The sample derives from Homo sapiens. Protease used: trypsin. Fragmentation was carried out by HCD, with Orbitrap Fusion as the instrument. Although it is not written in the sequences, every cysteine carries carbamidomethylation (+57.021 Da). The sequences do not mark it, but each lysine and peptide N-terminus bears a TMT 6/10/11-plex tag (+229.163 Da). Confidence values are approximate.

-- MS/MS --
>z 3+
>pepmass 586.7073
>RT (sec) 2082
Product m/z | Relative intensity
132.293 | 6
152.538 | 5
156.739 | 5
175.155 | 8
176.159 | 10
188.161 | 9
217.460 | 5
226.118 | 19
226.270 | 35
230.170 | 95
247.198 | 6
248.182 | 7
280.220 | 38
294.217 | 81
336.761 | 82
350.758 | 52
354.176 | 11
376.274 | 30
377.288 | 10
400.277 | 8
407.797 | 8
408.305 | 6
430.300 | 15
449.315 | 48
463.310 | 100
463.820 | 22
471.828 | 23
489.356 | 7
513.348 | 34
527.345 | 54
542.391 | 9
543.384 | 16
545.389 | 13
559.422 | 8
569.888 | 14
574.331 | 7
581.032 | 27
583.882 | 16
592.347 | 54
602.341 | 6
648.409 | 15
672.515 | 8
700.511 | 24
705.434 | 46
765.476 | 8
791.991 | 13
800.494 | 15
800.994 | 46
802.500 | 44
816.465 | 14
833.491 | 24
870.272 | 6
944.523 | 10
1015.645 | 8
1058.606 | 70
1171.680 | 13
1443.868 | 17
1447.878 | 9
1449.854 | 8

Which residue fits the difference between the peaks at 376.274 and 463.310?
Observed difference: 87.036. Matching residue: serine (S). Residue mass: 87.032.

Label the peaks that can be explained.
- 226.12: internal PQ
- 230.17: cleaved tag
- 294.22: b1++
- 350.76: b2++
- 354.18: internal PQQ
- 376.27: y1
- 463.31: y2
- 527.35: b5++
- 559.42: a1
- 574.33: y3-H2O
- 581.03: p-NH3+++
- 583.88: b6++
- 592.35: y3
- 648.41: b7++
- 672.52: a2
- 700.51: b2
- 705.43: y4
- 816.47: y5-NH3
- 833.49: y5
- 944.52: y6-NH3
- 1058.61: y7
- 1171.68: y8

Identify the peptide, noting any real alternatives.
KIPQQLESK (99%)

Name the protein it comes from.
Eukaryotic translation initiation factor 5B (EIF5B, O60841), residues 453 to 461.